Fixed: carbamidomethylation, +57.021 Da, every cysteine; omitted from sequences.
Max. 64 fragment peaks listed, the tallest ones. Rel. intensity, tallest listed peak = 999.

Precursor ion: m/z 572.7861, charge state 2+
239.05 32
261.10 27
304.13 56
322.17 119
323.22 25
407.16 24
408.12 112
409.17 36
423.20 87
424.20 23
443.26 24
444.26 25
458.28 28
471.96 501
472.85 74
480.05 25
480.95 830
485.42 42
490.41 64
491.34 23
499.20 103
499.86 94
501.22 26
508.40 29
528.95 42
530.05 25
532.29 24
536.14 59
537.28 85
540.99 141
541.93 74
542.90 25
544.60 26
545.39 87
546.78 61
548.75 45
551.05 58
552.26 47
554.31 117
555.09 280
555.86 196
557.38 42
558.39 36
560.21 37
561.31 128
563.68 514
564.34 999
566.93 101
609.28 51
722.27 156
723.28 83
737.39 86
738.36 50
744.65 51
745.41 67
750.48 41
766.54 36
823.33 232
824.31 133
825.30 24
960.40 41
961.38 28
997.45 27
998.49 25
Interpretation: ALHTADKPYE 70%; else ALHTGEKPYE 20%
Measured neutral mass: 1143.558 Da
Annotation (best match): [(480.95, "y8^2+"), (563.68, "precursor-H2O^2+"), (471.96, "y8-H2O^2+"), (823.33, "y7"), (722.27, "y6"), (824.31, "y7 M+1"), (322.17, "b3"), (408.12, "y3"), (499.20, "b9^2+"), (423.20, "b4"), (737.39, "b7"), (537.28, "y9^2+"), (723.28, "y6 M+1"), (536.14, "y4"), (304.13, "b3-H2O"), (609.28, "b6"), (738.36, "b7 M+1"), (960.40, "y8"), (409.17, "y3 M+1"), (961.38, "y8 M+1"), (997.45, "b9"), (424.20, "b4 M+1")]

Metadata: Instrument and fragmentation method: Orbitrap Fusion ETD, CID. The fragment scans are low resolution (about ±0.5 m/z). These are synthetic peptides, not a digest.